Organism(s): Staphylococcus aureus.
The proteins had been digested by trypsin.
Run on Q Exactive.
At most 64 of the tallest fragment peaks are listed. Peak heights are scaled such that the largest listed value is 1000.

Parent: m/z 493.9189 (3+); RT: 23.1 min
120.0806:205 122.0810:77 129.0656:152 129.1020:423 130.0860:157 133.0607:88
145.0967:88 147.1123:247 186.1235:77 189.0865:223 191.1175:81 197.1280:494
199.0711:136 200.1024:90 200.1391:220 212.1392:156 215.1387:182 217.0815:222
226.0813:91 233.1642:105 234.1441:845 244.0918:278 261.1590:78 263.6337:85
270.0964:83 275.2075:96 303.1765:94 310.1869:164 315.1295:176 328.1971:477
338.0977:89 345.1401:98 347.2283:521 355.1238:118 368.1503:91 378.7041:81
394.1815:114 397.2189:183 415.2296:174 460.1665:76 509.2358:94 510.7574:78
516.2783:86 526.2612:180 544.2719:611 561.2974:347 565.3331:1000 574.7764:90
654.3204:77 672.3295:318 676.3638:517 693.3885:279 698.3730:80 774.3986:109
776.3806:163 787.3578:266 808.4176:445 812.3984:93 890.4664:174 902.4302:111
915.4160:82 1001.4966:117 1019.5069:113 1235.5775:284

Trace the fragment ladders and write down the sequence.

With m/z 493.9189 and charge 3+, the precursor has a neutral mass of 1478.735 Da.

y ladder, starting at 19.018 for water plus a proton, read from the C-terminus:
y1 147.1123: +128.0945 = K
y2 234.1441: +87.0318 = S
y3 347.2283: +113.0842 = L/I
y5 565.3331: +218.1048 = a gap consistent with A + F
y6 693.3885: +128.0554 = Q
y7 808.4176: +115.0291 = D
From the final y ion to the whole peptide (MH+): 671.32 = unidentified residues

b-ion series, N-terminus onward, starting at 1.007 (a proton):
b2 200.1391: +199.1318 = a gap consistent with A + K
b3 328.1971: +128.0580 = Q
b4 415.2296: +87.0325 = S
b5 544.2719: +129.0423 = E
b6 672.3295: +128.0576 = Q
b7 787.3578: +115.0283 = D
b8 915.4160: +128.0582 = Q

Partial sequence: <gap 199.1318>QSEQDQ<gap 218.1048>LSK. L stands for leucine or isoleucine, which have the same mass.

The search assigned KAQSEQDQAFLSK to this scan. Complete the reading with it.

The gap of 199.1318 is KA, calculated 199.132.
The gap of 218.1048 is AF, calculated 218.106.
Peptide mass: 1478.737 Da (calculated).

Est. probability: 0.99
Ions assigned: F immonium = 120.0806, y1-18 = 129.1020, y1-17 = 130.0860, y1 = 147.1123, internal-SE-28 = 189.0865, internal-SE-18 = 199.0711, internal-AQ = 200.1024, b2 = 200.1391, internal-SE = 217.0815, internal-FL-28 = 233.1642, y2 = 234.1441, internal-QD = 244.0918, internal-FL = 261.1590, b5-18^2+ = 263.6337, b3-18 = 310.1869, internal-DQA = 315.1295, b3 = 328.1971, internal-QSE = 345.1401, y3 = 347.2283, b7^2+ = 394.1815, b4-18 = 397.2189, b4 = 415.2296, internal-SEQD = 460.1665, a5 = 516.2783, b5-18 = 526.2612, b5 = 544.2719, y5 = 565.3331, b6-18 = 654.3204, b6 = 672.3295, y6-17 = 676.3638, y6 = 693.3885, b7 = 787.3578, y7 = 808.4176, b8 = 915.4160